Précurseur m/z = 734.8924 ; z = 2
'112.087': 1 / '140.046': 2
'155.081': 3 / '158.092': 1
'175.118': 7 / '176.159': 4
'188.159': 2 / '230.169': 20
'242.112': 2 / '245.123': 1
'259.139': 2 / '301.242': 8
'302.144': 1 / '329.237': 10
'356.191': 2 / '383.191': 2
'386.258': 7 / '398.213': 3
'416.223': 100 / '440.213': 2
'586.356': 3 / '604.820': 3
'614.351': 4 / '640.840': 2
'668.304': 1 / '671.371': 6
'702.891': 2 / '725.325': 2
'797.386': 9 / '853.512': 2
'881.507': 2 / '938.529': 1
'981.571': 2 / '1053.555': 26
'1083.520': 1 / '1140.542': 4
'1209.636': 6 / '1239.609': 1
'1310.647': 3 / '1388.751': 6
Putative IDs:
1) (tmt)-VGPMGPIGDPGSR - 99%
Mods: a TMT 6/10/11-plex tag on the N-terminus
Chemical formula: C60[13C]4H106N17[15N]O19S
Theoretical neutral mass: 1467.7707 Da
Share of listed intensity explained: 82%
Cleavages seen: 8 of 12
Neutral mass: 1467.770 Da
Order not fixed by the main ion series: P3-M4, P6-I7, P10-S12
Marked peaks: y1 175.118 | y4 416.223 | y11 1083.520 | y12 1140.542 | b1 329.237 | b2 386.258 | b4 614.351 | b5 671.371 | b7 881.507 | b8 938.529 | b9 1053.555 | y1-NH3 158.092 | y2-NH3 245.123 | y3-NH3 302.144 | y4-H2O 398.213 | a1 301.242 | a4 586.356 | a7 853.512 | int(GP) 155.081 | int(PGS) 242.112 | int(PIGD) 383.191 | Imm-R-NH3 112.087 | intact tag 230.169

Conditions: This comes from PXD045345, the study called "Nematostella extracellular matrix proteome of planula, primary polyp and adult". Sample origin: Nematostella vectensis. Conditions of this sample: material: decellularized mesoglea (extracellular matrix). Digestion was done with trypsin. Data acquired on Q Exactive.